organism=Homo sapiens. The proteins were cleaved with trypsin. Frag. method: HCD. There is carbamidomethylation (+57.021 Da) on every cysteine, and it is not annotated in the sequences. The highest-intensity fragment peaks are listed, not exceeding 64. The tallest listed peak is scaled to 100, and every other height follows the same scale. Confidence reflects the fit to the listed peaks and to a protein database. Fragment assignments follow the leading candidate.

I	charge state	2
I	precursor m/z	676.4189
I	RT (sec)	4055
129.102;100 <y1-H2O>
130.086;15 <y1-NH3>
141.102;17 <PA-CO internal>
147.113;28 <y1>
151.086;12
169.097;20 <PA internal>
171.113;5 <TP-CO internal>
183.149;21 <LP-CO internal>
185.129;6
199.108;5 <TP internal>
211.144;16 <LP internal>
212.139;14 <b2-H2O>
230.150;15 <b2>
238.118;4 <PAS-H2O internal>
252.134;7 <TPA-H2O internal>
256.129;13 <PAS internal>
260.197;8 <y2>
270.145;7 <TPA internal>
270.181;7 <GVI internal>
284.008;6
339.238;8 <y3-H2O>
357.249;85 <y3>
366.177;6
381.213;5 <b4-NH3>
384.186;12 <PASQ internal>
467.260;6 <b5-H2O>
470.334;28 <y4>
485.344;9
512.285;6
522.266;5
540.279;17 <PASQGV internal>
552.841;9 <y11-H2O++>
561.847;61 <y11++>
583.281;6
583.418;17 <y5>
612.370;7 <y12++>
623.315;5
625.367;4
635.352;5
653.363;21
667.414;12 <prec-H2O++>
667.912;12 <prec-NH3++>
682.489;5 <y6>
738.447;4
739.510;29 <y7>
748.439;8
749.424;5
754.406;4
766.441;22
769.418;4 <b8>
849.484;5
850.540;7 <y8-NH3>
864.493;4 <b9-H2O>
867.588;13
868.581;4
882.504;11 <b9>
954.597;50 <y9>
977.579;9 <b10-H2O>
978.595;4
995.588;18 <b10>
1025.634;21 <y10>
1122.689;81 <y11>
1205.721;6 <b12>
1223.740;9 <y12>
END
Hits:
1. KTPASQGVILPIK (99%)
Modifications: none | Precursor error: -0.2 ppm | Observed mass: 1350.823 Da | Stretches of unproven order: S5-Q6